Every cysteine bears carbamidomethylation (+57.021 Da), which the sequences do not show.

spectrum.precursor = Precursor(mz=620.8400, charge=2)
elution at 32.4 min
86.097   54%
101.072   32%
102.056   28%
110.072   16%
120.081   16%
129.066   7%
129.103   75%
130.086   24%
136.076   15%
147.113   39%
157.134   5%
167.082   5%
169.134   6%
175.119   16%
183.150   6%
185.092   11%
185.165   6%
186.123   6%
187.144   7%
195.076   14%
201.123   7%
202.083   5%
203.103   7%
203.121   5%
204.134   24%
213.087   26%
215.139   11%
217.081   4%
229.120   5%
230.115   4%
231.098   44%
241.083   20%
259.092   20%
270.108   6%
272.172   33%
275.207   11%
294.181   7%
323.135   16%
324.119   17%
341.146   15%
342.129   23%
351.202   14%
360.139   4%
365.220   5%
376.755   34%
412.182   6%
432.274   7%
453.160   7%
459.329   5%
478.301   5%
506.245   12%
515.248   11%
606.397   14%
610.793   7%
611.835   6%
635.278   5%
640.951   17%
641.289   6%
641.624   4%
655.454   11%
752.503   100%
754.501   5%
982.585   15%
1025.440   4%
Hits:
- EETQ[Deamidated]PPVALKK - near certain, 99%
Chemical formula: C55H93N13O19 | Precursor mass error: -4.5 ppm | Matched intensity: 54% | Bonds covered: 7 of 10 | Protein: SERPINE1 mRNA-binding protein 1 (SERBP1, Q8NC51) | Neutral mass: 1239.665 Da | Order not fixed by the main ion series: P6-V7, A8-L9
Peaks accounted for:
147.11,y1
275.21,y2
459.33,y4
655.45,y6
752.50,y7
376.76,y7²⁺
982.59,y9
259.09,b2
360.14,b3
129.10,y1-H2O
130.09,y1-NH3
241.08,b2-H2O
342.13,b3-H2O
102.06,a1
231.10,a2
611.84,parent-H2O²⁺
294.18,int(PPV)
365.22,int(PPVA)
478.30,int(PPVAL)
606.40,int(PPVALK)
86.10,imm L/I

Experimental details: Source species: Homo sapiens. Experimental condition: material: erythroid cells differentiated from umbilical cord blood; fraction: SCX fraction 2; method: label-free, Q Exactive. Proteins were digested with trypsin. Ion dissociation was performed by HCD.